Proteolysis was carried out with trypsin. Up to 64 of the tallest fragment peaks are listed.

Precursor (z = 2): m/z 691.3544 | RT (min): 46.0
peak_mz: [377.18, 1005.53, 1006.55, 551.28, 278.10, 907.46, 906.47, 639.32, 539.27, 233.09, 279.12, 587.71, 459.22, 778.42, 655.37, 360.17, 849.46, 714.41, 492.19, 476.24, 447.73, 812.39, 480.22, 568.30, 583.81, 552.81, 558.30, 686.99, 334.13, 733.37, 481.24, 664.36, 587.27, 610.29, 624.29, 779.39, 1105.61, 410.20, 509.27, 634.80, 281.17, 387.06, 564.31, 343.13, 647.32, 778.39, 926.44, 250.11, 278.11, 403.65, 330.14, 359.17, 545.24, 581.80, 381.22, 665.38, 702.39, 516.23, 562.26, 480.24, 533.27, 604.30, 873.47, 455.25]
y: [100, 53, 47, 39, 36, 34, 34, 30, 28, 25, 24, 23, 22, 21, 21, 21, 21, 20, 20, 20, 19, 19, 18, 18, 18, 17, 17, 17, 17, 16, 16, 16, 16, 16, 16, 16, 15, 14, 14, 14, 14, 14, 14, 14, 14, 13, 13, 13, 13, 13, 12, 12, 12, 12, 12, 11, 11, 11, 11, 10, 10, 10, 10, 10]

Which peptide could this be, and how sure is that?
NYVVGANIAGFEK 99%

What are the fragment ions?
480.24 y4, 551.28 y5, 664.36 y6, 778.42 y7, 849.46 y8, 906.47 y9, 1005.53 y10, 552.81 y11++, 278.11 b2, 377.18 b3, 476.24 b4, 533.27 b5, 604.30 b6, 359.17 b3-H2O, 459.22 b4-NH3, 516.23 b5-NH3, 587.27 b6-NH3, 250.11 a2